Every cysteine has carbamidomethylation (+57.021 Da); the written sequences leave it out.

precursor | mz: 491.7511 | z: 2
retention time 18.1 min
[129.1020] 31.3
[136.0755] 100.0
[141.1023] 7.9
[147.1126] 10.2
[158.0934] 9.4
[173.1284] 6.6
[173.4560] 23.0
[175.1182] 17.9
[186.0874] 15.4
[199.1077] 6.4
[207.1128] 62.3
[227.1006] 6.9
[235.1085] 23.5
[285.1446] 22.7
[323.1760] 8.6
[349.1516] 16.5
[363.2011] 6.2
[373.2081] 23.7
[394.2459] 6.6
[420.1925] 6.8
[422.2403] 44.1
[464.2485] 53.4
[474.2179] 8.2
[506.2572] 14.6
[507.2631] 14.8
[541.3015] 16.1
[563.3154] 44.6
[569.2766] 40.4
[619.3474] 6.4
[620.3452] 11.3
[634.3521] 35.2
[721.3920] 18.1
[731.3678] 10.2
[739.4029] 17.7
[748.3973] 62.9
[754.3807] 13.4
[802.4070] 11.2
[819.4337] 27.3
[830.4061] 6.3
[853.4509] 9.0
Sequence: YANAVTSTR [0.99]
PTMs: none
Theoretical neutral mass: 981.4880 Da
Mass error: -0.3 ppm
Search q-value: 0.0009
Protein's organism: Fusobacterium nucleatum
Labelled peaks: 175.12 = y1, 363.20 = y3, 464.25 = y4, 563.32 = y5, 634.35 = y6, 748.40 = y7, 819.43 = y8, 235.11 = b2, 349.15 = b3, 420.19 = b4, 158.09 = y1-NH3, 731.37 = y7-NH3, 802.41 = y8-NH3, 207.11 = a2, 186.09 = internal AN, 136.08 = Imm-Y

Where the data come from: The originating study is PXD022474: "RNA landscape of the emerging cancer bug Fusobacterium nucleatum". The sample is from Fusobacterium nucleatum subsp. nucleatum ATCC 23726. Conditions of this sample: strain: ATCC 23726. The enzyme used for digestion was trypsin. MS instrument: Orbitrap Fusion | fragmentation: HCD.